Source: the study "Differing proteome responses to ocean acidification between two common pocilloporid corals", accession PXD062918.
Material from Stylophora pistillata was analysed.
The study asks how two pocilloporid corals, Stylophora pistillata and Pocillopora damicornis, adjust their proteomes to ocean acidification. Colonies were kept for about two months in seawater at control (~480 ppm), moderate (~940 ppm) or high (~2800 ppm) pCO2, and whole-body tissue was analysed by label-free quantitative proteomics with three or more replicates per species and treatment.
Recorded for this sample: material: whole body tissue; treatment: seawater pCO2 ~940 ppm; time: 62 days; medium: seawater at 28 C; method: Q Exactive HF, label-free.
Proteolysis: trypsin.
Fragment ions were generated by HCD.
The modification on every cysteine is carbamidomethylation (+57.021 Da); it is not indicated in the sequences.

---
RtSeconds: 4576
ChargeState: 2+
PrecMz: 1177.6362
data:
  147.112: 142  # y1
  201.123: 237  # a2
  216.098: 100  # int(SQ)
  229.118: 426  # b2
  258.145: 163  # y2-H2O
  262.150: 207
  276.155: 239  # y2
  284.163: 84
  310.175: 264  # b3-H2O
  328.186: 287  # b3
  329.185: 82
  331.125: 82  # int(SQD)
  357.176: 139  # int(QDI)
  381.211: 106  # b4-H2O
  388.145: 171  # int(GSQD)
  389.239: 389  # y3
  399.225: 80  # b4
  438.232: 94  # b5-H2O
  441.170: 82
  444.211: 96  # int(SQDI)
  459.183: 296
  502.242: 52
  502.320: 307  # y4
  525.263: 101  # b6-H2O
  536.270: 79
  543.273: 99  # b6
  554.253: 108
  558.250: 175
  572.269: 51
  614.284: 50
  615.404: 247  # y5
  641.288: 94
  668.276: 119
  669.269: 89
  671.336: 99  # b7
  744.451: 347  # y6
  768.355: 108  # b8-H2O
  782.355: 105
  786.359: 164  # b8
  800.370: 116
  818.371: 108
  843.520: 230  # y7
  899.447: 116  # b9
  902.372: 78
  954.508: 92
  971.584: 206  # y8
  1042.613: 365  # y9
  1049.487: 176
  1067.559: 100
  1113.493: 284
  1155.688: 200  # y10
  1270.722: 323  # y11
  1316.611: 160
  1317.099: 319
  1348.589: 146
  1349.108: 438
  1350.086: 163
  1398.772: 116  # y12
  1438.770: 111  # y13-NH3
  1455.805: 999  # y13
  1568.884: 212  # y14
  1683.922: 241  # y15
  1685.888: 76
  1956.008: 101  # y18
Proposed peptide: EVVAGSQDIGQDLAQVELLIEK
Estimated confidence: 90%
Formula: C102H172N26O37
Error: +8.6 ppm
Share of listed intensity explained: 66%
Backbone bonds with an ion: 19 of 21
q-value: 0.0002
Protein match: Spectrin beta chain, non-erythrocytic 1 (SPTBN1, A0A2B4S1X7)
Organism: Stylophora pistillata
Order not fixed by the main ion series: E1-V2, G5-S6